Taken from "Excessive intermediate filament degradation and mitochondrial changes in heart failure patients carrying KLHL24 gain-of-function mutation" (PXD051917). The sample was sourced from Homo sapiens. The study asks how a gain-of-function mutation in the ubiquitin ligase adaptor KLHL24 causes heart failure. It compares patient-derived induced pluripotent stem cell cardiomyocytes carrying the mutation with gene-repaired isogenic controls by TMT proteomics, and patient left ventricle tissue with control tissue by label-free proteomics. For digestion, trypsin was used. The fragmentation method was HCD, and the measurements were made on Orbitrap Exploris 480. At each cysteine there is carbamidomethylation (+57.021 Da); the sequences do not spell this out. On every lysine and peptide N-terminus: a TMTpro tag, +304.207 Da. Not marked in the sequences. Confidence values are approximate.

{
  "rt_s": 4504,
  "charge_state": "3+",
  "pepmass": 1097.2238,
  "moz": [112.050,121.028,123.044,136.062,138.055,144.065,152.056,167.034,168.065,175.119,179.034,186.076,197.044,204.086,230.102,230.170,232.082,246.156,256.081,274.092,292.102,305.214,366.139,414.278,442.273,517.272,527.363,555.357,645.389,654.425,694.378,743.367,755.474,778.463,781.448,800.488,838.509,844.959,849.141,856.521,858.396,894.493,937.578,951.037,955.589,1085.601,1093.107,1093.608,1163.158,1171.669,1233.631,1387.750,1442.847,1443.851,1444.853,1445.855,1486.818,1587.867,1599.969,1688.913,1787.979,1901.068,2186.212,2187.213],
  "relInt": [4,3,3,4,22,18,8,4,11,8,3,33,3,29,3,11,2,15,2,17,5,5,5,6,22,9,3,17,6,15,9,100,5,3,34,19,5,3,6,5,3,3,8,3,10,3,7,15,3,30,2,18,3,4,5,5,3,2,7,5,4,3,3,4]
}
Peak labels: 138.06 HexNAc fragment oxonium; 144.07 HexNAc fragment oxonium; 168.07 HexNAc-2H2O oxonium; 175.12 y_1; 186.08 HexNAc-H2O oxonium; 204.09 HexNAc oxonium; 246.16 y_2; 274.09 NeuAc-H2O oxonium; 292.10 NeuAc oxonium; 305.21 intact tag; 366.14 HexHexNAc oxonium; 414.28 a_1; 442.27 b_1; 517.27 y_5; 527.36 a_2; 555.36 b_2; 645.39 internal-PKD; 654.43 b_3; 694.38 y_10^2; 743.37 y_7; 755.47 b_4; 781.45 Y0^3; 800.49 b_9^2; 838.51 b_5-H2O; 844.96 y_13^2; 849.14 Y1^3; 856.52 b_5; 858.40 y_8; 894.49 y_14^2; 937.58 b_6-H2O; 951.04 y_15^2; 955.59 b_6; 1171.67 Y0^2; 1387.75 y_10; 1486.82 y_11; 1587.87 y_12; 1599.97 b_9; 1688.91 y_13; 1787.98 y_14; 1901.07 y_15
Proposed peptide: HLVTTVPKDPEAAEAR and O-linked sugar of composition HexNAc1Hex1NeuAc2 (+947.323 Da), position not fixed by the fragments
Match probability: 90%
Other possibilities: -
Observed mass: 3288.650 Da